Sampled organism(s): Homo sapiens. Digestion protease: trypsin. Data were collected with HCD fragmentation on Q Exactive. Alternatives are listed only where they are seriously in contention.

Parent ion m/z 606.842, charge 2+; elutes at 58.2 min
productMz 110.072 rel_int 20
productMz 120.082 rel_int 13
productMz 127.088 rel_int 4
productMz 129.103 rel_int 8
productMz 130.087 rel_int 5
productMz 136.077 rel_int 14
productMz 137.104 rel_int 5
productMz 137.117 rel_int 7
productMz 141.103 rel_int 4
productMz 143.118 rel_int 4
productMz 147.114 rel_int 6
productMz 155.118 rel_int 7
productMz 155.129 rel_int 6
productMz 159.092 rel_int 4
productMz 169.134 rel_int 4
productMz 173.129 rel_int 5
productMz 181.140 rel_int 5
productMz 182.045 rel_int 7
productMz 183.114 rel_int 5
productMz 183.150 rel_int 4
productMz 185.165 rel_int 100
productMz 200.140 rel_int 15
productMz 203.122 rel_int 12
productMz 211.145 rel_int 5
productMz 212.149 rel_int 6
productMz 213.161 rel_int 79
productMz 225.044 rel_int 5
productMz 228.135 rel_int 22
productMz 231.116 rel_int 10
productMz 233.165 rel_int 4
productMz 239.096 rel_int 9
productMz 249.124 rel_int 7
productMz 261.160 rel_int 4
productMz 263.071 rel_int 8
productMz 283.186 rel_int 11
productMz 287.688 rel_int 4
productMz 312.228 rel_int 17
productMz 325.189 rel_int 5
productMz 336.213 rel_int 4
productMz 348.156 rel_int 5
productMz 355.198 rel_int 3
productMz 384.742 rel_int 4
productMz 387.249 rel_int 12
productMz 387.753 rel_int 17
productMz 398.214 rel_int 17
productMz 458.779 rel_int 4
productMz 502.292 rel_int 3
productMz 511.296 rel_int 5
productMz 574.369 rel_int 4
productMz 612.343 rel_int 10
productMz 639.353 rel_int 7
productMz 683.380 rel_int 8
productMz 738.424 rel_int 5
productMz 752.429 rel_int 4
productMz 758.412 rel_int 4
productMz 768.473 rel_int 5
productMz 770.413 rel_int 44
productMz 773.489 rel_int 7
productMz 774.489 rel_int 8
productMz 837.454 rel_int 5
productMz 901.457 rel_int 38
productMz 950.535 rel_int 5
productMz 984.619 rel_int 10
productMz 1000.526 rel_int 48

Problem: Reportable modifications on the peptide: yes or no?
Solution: Yes. To be listed: a heavy SILAC label on K12.

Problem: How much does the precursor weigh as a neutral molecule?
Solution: The m/z less the proton mass (1.00728), all multiplied by 2, is 1211.669 Da.

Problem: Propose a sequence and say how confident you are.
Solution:
1) VIVMSATLDAGK[+8.0142] - 0.99

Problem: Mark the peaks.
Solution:
y1+	155.129
y2+	212.149
y3+	283.186
y4+	398.214
y5+	511.296
y6+	612.343
y7+	683.380
y8+	770.413
y9+	901.457
y10+	1000.526
b2+	213.161
b3+	312.228
y1-H2O+	137.117
a2+	185.165
internal-VM-CO	203.122
internal-VM	231.116

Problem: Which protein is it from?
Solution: ATP-dependent RNA helicase DHX15 (DHX15, O43143), residues 288 to 299.